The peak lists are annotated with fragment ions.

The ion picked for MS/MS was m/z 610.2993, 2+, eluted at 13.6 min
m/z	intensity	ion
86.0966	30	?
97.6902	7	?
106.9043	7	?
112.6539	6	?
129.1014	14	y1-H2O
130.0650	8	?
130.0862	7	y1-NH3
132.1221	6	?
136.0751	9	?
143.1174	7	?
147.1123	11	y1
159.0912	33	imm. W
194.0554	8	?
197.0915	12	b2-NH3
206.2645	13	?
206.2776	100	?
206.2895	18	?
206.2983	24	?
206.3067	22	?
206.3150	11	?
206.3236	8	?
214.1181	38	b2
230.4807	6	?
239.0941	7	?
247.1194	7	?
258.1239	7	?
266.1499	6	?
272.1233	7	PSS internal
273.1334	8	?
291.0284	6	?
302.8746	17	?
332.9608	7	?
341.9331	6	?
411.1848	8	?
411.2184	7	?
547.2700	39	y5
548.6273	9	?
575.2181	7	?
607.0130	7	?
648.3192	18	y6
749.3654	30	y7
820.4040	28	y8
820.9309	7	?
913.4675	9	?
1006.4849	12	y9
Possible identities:
* VNWATTPSSQ(+0.98)K - 95%
Elemental formula: C53H82N14O19
Calculated mass: 1218.5881 Da
Explained intensity: 37%
Cleavages seen: 6 of 10
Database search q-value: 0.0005
Precursor neutral mass: 1218.584 Da
Order not shown by the fragments: V1-N2, P7-Q10

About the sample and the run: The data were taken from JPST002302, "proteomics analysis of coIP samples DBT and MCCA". Material from Mus musculus was analysed. Experimental condition: genotype: wild type; treatment: IgG control pull-down. Proteins were subjected to digestion with trypsin. Precursors were fragmented using HCD; instrument: Q Exactive.